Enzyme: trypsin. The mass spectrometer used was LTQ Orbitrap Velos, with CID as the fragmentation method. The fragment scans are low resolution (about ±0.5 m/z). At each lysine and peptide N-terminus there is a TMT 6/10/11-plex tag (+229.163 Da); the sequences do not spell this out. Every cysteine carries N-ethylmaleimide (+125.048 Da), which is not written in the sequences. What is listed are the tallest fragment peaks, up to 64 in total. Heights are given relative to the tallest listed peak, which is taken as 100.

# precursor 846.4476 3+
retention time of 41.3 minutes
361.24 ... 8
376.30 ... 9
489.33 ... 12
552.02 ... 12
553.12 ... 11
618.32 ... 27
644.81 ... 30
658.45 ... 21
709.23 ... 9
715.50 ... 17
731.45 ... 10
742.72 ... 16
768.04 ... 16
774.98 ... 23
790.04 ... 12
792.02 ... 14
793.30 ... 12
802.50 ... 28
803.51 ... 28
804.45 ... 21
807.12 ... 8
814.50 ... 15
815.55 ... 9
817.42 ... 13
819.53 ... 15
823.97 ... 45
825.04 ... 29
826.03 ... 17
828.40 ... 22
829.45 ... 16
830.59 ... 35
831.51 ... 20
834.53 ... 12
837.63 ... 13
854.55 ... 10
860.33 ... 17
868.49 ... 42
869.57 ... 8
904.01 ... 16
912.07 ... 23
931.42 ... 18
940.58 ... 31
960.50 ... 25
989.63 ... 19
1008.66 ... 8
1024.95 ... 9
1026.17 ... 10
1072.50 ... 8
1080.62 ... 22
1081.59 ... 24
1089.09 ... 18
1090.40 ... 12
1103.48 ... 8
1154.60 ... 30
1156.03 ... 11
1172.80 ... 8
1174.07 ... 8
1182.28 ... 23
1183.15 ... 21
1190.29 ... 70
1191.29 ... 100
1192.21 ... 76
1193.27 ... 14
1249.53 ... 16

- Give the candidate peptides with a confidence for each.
  MQEIEEMEKESGPGQK
Certainty: high, 99%

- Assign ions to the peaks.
  b1+ 361.24
y1+ 376.30
b2+ 489.33
b3+ 618.32
y8++ 644.81
y4+ 658.45
y5+ 715.50
b4+ 731.45
y10++ 774.98
y6+ 802.50
y11-H2O++ 830.59
b5+ 860.33
b10++ 868.49
y12++ 904.01
b11++ 912.07
y7+ 931.42
b12++ 940.58
y13++ 960.50
b14-H2O++ 1008.66
y14++ 1024.95
b15++ 1081.59
y15++ 1089.09
b7-NH3+ 1103.48
b8+ 1249.53

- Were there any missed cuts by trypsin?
  1; cleavage was missed after K9.

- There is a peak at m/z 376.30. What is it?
  m/z 376.30 = y1+; the last residue (K), charge 1+.

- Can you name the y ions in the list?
  y1, y4, y5, y6, y7, y8, y10, y12, y13, y14 and y15.